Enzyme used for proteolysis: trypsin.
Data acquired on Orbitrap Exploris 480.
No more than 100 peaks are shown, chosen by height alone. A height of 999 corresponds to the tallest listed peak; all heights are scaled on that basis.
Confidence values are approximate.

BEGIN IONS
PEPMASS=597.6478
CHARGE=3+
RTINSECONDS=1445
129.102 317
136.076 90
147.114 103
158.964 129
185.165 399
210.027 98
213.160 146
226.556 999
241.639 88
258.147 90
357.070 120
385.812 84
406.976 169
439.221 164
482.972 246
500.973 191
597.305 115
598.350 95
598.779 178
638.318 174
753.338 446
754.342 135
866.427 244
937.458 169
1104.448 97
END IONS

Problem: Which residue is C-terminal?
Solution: K (lysine).

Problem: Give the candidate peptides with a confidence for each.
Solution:
* LVKQEQQAIDAQYEK 0.99

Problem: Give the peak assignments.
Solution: y(6) 753.338 | a(2) 185.165 | y(1)-H2O 129.102 | y(7) 866.427 | y(5) 638.318 | y(8) 937.458 | y(3) 439.221 | b(2) 213.160 | y(6) isotope 754.342 | y(1) 147.114 | y(2)-H2O 258.147 | immonium Y 136.076

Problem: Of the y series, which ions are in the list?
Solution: y1, y3, y5, y6, y7 and y8.

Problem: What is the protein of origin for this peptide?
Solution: ATPase, V1/A1 complex, subunit E (DAEQUDRAFT_750104, A0A165RVS3, Daedalea quercina), residues 48 to 62; number of other genes with the same peptide: 1.

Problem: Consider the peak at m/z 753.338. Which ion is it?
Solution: The ion observed at m/z 753.338 is y(6). It represents the last 6 residues (DAQYEK), charge 1+.